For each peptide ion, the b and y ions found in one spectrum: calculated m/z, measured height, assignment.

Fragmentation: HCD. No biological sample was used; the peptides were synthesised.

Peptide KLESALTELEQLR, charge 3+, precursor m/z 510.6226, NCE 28
```text
1. 175.119=13 "y1"
2. 208.634=1 "y3 2+"
3. 242.186=1 "b2"
4. 265.153=1 "b5 2+"
5. 273.156=2 "y4 2+"
6. 288.203=14 "y2"
7. 321.695=2 "b6 2+"
8. 329.698=19 "y5 2+"
9. 371.229=3 "b3"
10. 372.219=11 "b7 2+"
11. 394.219=2 "y6 2+"
12. 416.262=40 "y3"
13. 436.740=4 "b8 2+"
14. 444.743=10 "y7 2+"
15. 458.261=2 "b4"
16. 493.282=5 "b9 2+"
17. 529.298=37 "b5"
18. 545.304=100 "y4"
19. 557.803=1 "b10 2+"
20. 642.382=46 "b6"
21. 658.388=68 "y5"
22. 743.430=15 "b7"
23. 787.431=28 "y6"
24. 872.472=38 "b8"
25. 888.479=12 "y7"
26. 985.556=4 "b9"
27. 1114.599=1 "b10"
28. 1242.658=1 "b11"
```

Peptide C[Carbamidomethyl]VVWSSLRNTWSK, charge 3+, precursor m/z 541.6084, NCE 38
```text
1. 147.113=73 "y1"
2. 234.145=91 "y2"
3. 260.106=89 "b2"
4. 359.175=13 "b3"
5. 420.224=9 "y3"
6. 496.270=9 "y8 2+"
7. 521.272=9 "y4"
8. 539.786=40 "y9 2+"
9. 632.825=67 "y10 2+"
10. 635.315=7 "y5"
11. 682.359=39 "y11 2+"
12. 791.416=11 "y6"
13. 904.500=12 "y7"
14. 988.503=4 "b8"
15. 991.532=28 "y8"
16. 1078.564=100 "y9"
17. 1264.643=16 "y10"
```

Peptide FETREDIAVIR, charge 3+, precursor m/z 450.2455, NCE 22
```text
1. 175.119=2 "y1"
2. 194.139=2 "y3 2+"
3. 229.658=2 "y4 2+"
4. 267.637=1 "b4 2+"
5. 277.118=15 "b2"
6. 286.200=2 "y5 2+"
7. 288.203=9 "y2"
8. 332.158=1 "b5 2+"
9. 387.271=22 "y3"
10. 389.672=14 "b6 2+"
11. 446.214=6 "b7 2+"
12. 458.309=36 "y4"
13. 481.733=3 "b8 2+"
14. 486.285=3 "y8 2+"
15. 534.267=1 "b4"
16. 536.809=100 "y9 2+"
17. 571.393=5 "y5"
18. 601.330=46 "y10 2+"
19. 778.337=19 "b6"
20. 891.421=9 "b7"
21. 962.458=4 "b8"
```

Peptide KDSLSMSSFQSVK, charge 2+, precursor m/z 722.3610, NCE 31
```text
1. 147.113=61 "y1"
2. 244.129=52 "b2"
3. 246.181=22 "y2"
4. 331.161=22 "b3"
5. 333.213=41 "y3"
6. 444.245=33 "b4"
7. 461.272=17 "y4"
8. 492.229=4 "b9 2+"
9. 531.277=11 "b5"
10. 608.340=16 "y5"
11. 662.318=19 "b6"
12. 695.372=24 "y6"
13. 749.350=11 "b7"
14. 782.404=50 "y7"
15. 836.382=11 "b8"
16. 913.445=41 "y8"
17. 983.450=21 "b9"
18. 1000.477=100 "y9"
19. 1111.509=10 "b10"
20. 1113.561=25 "y10"
21. 1200.593=52 "y11"
22. 1297.609=15 "b12"
23. 1315.620=57 "y12"
```

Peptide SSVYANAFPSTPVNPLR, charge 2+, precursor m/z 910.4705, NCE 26
```text
1. 175.071=1 "b2"
2. 175.119=2 "y1"
3. 274.140=8 "b3"
4. 288.203=1 "y2"
5. 385.256=9 "y3"
6. 437.203=4 "b4"
7. 490.780=1 "y9 2+"
8. 499.299=5 "y4"
9. 508.240=4 "b5"
10. 564.314=1 "y10 2+"
11. 598.367=1 "y5"
12. 622.283=2 "b6"
13. 692.373=1 "y13 2+"
14. 693.320=13 "b7"
15. 695.420=19 "y6"
16. 773.904=1 "y14 2+"
17. 840.389=5 "b8"
18. 883.500=4 "y8"
19. 980.552=100 "y9"
20. 1024.473=1 "b10"
21. 1125.521=1 "b11"
22. 1127.621=25 "y10"
23. 1198.658=9 "y11"
24. 1312.701=11 "y12"
25. 1383.738=5 "y13"
26. 1546.801=1 "y14"
```

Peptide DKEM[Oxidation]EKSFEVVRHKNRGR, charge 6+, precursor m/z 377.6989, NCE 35
```text
1. 175.119=69 "y1"
2. 232.140=7 "y2"
3. 244.129=8 "b2"
4. 251.646=6 "y4 2+"
5. 256.484=6 "y6 3+"
6. 308.518=7 "y7 3+"
7. 315.693=12 "y5 2+"
8. 341.541=69 "y8 3+"
9. 373.172=6 "b3"
10. 374.564=100 "y9 3+"
11. 384.223=23 "y6 2+"
12. 417.578=45 "y10 3+"
13. 462.273=3 "y7 2+"
14. 466.601=15 "y11 3+"
15. 495.611=48 "y12 3+"
16. 502.284=3 "y4"
17. 511.808=5 "y8 2+"
18. 625.863=5 "y10 2+"
```

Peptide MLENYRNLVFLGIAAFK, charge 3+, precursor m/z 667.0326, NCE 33
```text
1. 147.113=57 "y1"
2. 245.132=40 "b2"
3. 294.181=60 "y2"
4. 365.218=27 "y3"
5. 436.255=38 "y4"
6. 461.216=21 "b7 2+"
7. 517.758=35 "b8 2+"
8. 549.340=16 "y5"
9. 606.361=96 "y6"
10. 719.445=53 "y7"
11. 756.440=17 "y13 2+"
12. 813.462=33 "y14 2+"
13. 866.513=91 "y8"
14. 877.983=100 "y15 2+"
15. 921.425=43 "b7"
16. 934.525=37 "y16 2+"
17. 965.582=12 "y9"
18. 1034.509=55 "b8"
19. 1133.577=40 "b9"
20. 1280.646=20 "b10"
```

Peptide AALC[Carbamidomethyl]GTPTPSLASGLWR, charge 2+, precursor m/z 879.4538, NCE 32
```text
1. 143.081=2 "b2"
2. 175.119=3 "y1"
3. 256.166=5 "b3"
4. 361.198=2 "y2"
5. 473.218=1 "b5"
6. 493.775=3 "y9 2+"
7. 531.304=1 "y4"
8. 574.265=2 "b6"
9. 592.825=1 "y11 2+"
10. 618.336=5 "y5"
11. 643.349=1 "y12 2+"
12. 689.373=6 "y6"
13. 802.457=3 "y7"
14. 889.489=2 "y8"
15. 986.542=31 "y9"
16. 1087.589=5 "y10"
17. 1184.642=100 "y11"
18. 1285.690=6 "y12"
19. 1342.711=19 "y13"
20. 1502.742=6 "y14"
```

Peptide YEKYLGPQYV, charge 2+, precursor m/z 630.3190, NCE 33
```text
1. 118.086=24 "y1"
2. 281.150=100 "y2"
3. 293.113=41 "b2"
4. 349.181=4 "b5 2+"
5. 409.208=3 "y3"
6. 421.208=23 "b3"
7. 426.219=8 "b7 2+"
8. 490.248=11 "b8 2+"
9. 506.261=21 "y4"
10. 563.282=17 "y5"
11. 571.779=2 "b9 2+"
12. 584.271=52 "b4"
13. 676.366=6 "y6"
14. 697.356=45 "b5"
15. 754.377=48 "b6"
16. 839.430=3 "y7"
17. 851.430=10 "b7"
18. 967.525=29 "y8"
19. 979.488=52 "b8"
20. 1096.567=8 "y9"
21. 1142.552=4 "b9"
```

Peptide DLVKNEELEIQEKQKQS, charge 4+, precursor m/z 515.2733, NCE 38
```text
1. 106.050=44 "y1"
2. 229.118=100 "b2"
3. 234.108=29 "y2"
4. 309.682=4 "y5 2+"
5. 328.187=15 "b3"
6. 350.187=6 "b6 2+"
7. 362.203=36 "y3"
8. 438.233=18 "y7 2+"
9. 471.251=22 "b8 2+"
10. 490.262=21 "y4"
11. 494.775=38 "y8 2+"
12. 559.296=30 "y9 2+"
13. 570.325=19 "b5"
14. 577.635=20 "y14 3+"
15. 610.658=9 "y15 3+"
16. 615.838=21 "y10 2+"
17. 618.357=36 "y5"
18. 680.359=10 "y11 2+"
19. 699.367=35 "b6"
20. 747.400=45 "y6"
21. 801.902=14 "y13 2+"
22. 828.410=22 "b7"
23. 875.458=36 "y7"
24. 988.542=22 "y8"
25. 1117.585=12 "y9"
```

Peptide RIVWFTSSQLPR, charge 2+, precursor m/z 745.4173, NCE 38
```text
1. 175.119=67 "y1"
2. 270.192=16 "b2"
3. 272.172=91 "y2"
4. 369.261=23 "b3"
5. 385.256=18 "y3"
6. 402.232=15 "b6 2+"
7. 513.314=13 "y4"
8. 555.340=28 "b4"
9. 600.346=18 "y5"
10. 687.378=28 "y6"
11. 702.409=43 "b5"
12. 788.426=59 "y7"
13. 803.456=30 "b6"
14. 890.488=27 "b7"
15. 935.495=81 "y8"
16. 977.520=48 "b8"
17. 1105.579=83 "b9"
18. 1121.574=100 "y9"
19. 1218.663=46 "b10"
20. 1220.642=89 "y10"
21. 1315.716=11 "b11"
22. 1333.726=76 "y11"
```

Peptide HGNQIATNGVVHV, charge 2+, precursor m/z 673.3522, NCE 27
```text
1. 195.088=34 "b2"
2. 255.145=100 "y2"
3. 309.131=10 "b3"
4. 354.214=29 "y3"
5. 437.189=11 "b4"
6. 447.215=17 "b9 2+"
7. 496.749=5 "b10 2+"
8. 510.303=8 "y5"
9. 550.273=24 "b5"
10. 614.813=80 "b12 2+"
11. 621.310=15 "b6"
12. 722.358=4 "b7"
13. 725.394=14 "y7"
14. 796.431=24 "y8"
15. 836.401=6 "b8"
16. 893.422=10 "b9"
17. 909.515=13 "y9"
18. 992.491=37 "b10"
19. 1037.574=8 "y10"
20. 1091.559=97 "b11"
21. 1151.617=16 "y11"
22. 1208.638=18 "y12"
```